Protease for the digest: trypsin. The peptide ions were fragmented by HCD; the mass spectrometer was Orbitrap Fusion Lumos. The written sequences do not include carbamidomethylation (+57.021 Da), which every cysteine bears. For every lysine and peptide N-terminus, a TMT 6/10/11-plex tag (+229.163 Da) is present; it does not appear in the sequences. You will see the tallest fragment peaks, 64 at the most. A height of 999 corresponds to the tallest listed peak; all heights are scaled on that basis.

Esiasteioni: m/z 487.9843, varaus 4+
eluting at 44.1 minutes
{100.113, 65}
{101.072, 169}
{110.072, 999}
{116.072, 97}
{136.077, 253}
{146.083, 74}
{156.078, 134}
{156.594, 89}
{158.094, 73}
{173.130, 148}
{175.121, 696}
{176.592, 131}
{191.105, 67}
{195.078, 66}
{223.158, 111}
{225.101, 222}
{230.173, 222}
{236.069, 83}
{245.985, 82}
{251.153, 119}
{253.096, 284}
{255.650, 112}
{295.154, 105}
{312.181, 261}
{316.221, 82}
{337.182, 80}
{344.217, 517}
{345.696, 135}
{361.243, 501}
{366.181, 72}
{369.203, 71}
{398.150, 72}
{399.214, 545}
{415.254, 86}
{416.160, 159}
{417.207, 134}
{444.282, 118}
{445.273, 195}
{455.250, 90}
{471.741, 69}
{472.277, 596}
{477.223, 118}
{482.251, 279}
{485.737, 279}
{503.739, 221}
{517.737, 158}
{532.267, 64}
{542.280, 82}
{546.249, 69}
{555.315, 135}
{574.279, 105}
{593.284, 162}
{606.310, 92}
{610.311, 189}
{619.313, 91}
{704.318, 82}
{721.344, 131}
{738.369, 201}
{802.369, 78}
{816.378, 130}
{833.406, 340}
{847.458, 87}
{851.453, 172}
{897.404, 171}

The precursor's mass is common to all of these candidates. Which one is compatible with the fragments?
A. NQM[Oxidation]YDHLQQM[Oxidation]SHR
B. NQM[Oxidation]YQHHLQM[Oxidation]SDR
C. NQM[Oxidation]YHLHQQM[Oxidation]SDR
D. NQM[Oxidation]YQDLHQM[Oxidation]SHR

Select A (NQM[Oxidation]YDHLQQM[Oxidation]SHR).

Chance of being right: 0.99
Peak identities: 175.121 y(1) | 312.181 y(2) | 156.594 y(2)++ | 399.214 y(3) | 546.249 y(4) | 802.369 y(6) | 344.217 b(1) | 472.277 b(2) | 619.313 b(3) | 897.404 b(5) | 517.737 b(6)++ | 574.279 b(7)++ | 158.094 y(1)-NH3 | 295.154 y(2)-NH3 | 191.105 y(3)-H2O++ | 482.251 y(4)-CH4SO | 610.311 y(5)-CH4SO | 738.369 y(6)-CH4SO | 851.453 y(7)-CH4SO | 455.250 b(2)-NH3 | 555.315 b(3)-CH4SO | 833.406 b(5)-CH4SO | 316.221 a(1) | 444.282 a(2) | 223.158 internal-HL-CO | 225.101 internal-SH | 251.153 internal-HL | 253.096 internal-DH | 366.181 internal-DHL | 416.160 internal-YDH | 101.072 immonium Q | 110.072 immonium H | 136.077 immonium Y | 230.173 intact tag